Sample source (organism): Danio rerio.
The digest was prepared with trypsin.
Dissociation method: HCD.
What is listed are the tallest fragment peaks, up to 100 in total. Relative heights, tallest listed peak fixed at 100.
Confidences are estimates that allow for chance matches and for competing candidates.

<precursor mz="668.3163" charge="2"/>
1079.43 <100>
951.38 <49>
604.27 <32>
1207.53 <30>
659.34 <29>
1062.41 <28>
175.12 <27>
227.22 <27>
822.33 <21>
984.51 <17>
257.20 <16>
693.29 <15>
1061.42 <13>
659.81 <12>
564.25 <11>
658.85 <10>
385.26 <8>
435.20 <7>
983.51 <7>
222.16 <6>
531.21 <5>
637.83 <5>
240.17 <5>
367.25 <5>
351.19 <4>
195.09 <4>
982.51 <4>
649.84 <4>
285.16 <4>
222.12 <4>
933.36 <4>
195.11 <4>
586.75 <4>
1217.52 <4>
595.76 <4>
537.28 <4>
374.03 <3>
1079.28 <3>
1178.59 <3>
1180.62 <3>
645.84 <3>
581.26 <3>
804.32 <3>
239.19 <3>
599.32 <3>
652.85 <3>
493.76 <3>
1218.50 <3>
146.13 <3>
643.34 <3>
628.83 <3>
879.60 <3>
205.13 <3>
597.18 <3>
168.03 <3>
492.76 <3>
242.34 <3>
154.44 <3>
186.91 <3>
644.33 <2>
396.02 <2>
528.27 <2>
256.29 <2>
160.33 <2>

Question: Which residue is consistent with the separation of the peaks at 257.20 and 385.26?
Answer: A gap of 128.06 fits glutamine (Q), residue mass 128.06.

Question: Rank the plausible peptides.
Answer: KKQEEEEMER (99%)

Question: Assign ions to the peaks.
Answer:
- y1, 175.12
- b2-H2O, 239.19
- b2-NH3, 240.17
- b2, 257.20
- b3-H2O, 367.25
- b3, 385.26
- y3, 435.20
- y8-H2O++, 531.21
- y4, 564.25
- b9++, 581.26
- y9-NH3++, 595.76
- y9++, 604.27
- b5, 643.34
- precursor-NH3++, 659.81
- y5, 693.29
- y6-H2O, 804.32
- y6, 822.33
- y7-H2O, 933.36
- y7, 951.38
- y8-H2O, 1061.42
- y8-NH3, 1062.41
- y8, 1079.43
- y9, 1207.53

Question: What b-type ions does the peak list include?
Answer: b2, b3, b5 and b9.

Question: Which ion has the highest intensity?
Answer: The identity of the m/z 1079.43 peak is y8: the last 8 residues (QEEEEMER), charge 1+.